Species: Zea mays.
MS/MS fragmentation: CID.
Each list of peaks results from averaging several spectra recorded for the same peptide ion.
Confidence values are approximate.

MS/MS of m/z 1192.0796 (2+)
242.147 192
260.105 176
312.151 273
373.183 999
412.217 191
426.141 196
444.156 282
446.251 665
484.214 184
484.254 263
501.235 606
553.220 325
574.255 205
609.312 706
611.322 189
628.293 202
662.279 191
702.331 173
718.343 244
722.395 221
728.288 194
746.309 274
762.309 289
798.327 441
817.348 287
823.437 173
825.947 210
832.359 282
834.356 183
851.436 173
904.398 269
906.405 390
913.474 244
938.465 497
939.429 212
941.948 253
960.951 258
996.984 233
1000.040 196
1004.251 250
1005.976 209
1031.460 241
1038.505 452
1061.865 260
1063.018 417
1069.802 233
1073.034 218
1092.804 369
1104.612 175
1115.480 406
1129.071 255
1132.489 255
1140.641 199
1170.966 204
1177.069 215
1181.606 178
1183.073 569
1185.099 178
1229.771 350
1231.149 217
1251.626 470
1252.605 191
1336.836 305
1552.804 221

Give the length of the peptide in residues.
Peptide length = 21 residues.

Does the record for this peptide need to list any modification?
Yep: carbamidomethylation on C5.

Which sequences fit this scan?
QMIQC[+57.0215]TAADLALEDTIYALDK (confidence 99%)

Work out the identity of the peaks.
| m/z | ion |
|---|---|
| 260.105 | b2 |
| 373.183 | b3 |
| 446.251 | y4 |
| 484.214 | b4-NH3 |
| 501.235 | b4 |
| 609.312 | y5 |
| 722.395 | y6 |
| 762.309 | b6 |
| 823.437 | y7 |
| 904.398 | b8 |
| 938.465 | y8 |
| 941.948 | y17^2 |
| 996.984 | y18-H2O^2 |
| 1005.976 | y18^2 |
| 1115.480 | b10-NH3 |
| 1132.489 | b10 |
| 1183.073 | precursor-H2O^2 |
| 1251.626 | y11 |

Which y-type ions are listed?
y4, y5, y6, y7, y8, y11, y17 and y18.

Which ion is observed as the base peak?
The annotation at m/z 373.183 is b3, which stands for the first 3 residues (QMI), charge 1+.